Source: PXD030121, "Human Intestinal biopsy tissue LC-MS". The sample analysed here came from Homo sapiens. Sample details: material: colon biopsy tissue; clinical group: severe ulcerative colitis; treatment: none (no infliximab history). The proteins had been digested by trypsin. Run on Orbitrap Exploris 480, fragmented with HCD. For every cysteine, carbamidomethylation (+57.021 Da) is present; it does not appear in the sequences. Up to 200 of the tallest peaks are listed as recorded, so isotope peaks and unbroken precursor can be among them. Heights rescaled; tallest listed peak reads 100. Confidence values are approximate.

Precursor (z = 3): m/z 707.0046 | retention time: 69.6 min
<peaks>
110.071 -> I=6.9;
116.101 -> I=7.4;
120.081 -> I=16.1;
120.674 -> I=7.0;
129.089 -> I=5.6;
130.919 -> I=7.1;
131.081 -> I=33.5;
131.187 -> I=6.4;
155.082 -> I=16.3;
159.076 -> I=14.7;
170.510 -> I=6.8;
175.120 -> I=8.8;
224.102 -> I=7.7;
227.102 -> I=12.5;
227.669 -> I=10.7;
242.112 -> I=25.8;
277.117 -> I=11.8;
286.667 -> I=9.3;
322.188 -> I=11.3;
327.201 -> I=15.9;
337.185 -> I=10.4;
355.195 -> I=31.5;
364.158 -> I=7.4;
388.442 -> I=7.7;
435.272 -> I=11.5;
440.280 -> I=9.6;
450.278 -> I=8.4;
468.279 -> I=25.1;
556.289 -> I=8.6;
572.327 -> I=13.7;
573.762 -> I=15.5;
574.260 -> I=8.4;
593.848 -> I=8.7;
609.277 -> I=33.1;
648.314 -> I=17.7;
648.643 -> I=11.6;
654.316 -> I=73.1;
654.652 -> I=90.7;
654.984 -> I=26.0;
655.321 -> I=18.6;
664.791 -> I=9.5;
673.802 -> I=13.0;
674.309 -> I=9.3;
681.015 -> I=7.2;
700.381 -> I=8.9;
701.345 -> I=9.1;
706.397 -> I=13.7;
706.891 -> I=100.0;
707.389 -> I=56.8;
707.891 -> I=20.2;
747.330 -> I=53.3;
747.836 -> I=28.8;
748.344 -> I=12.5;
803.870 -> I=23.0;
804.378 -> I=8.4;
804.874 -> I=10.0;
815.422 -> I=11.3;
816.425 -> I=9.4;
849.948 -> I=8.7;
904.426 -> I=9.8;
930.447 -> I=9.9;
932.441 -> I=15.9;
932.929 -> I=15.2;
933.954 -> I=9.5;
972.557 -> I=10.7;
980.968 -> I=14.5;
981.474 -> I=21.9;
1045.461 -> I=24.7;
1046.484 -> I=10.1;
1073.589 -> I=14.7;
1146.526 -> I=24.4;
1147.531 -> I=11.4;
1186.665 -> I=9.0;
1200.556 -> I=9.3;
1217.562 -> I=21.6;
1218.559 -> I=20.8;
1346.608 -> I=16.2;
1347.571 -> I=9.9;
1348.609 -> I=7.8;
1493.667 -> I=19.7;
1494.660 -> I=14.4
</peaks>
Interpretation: SAPGSLIFEATDDDQHLFR
Estimated confidence: 99%
Modified residues: none | Theoretical neutral mass: 2118.0018 Da | Error: -4.6 ppm | Cleavages seen: 15 of 18 | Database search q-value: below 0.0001 | Protein match: Cadherin-17 (CDH17, Q12864) | Taxon: Homo sapiens | Neutral mass: 2117.992 Da | Termini: one end was not made by the enzyme | Stretches of unproven order: S1-A2, G4-L6
Fragment matches:
- 654.652: y17(3+)+i
- 654.316: y17(3+)
- 747.330: y12(2+)
- 131.081: a2
- 609.277: y10(2+)
- 355.195: internal-PGSL
- 747.836: y12(2+)+i
- 654.984: y17(3+)+2i
- 242.112: internal-PGS
- 468.279: internal-PGSLI
- 1045.461: y8
- 1146.526: y9
- 803.870: y13(2+)
- 981.474: y17(2+)+i
- 1217.562: y10
- 1218.559: y10+i
- 1493.667: y12
- 655.321: y17(3+)+3i
- 155.082: internal-PG
- 1346.608: y11
- 120.081: Imm-F
- 932.441: y16(2+)
- 573.762: y9(2+)
- 159.076: b2
- 980.968: y17(2+)
- 1494.660: y12+i
- 572.327: y4
- 673.802: y11(2+)
- 748.344: y12(2+)+2i
- 277.117: internal-FE
- 435.272: y3
- 1147.531: y9+i
- 322.188: y2
- 815.422: y6
- 804.874: y13(2+)+2i
- 930.447: y7
- 664.791: y11-H2O(2+)
- 816.425: y6+i
- 286.667: y4(2+)
- 674.309: y11(2+)+i
- 701.345: parent-NH3(3+)
- 700.381: y5
- 175.120: y1
- 574.260: y9(2+)+i
- 804.378: y13(2+)+i
- 224.102: internal-PGS-H2O
- 110.071: Imm-H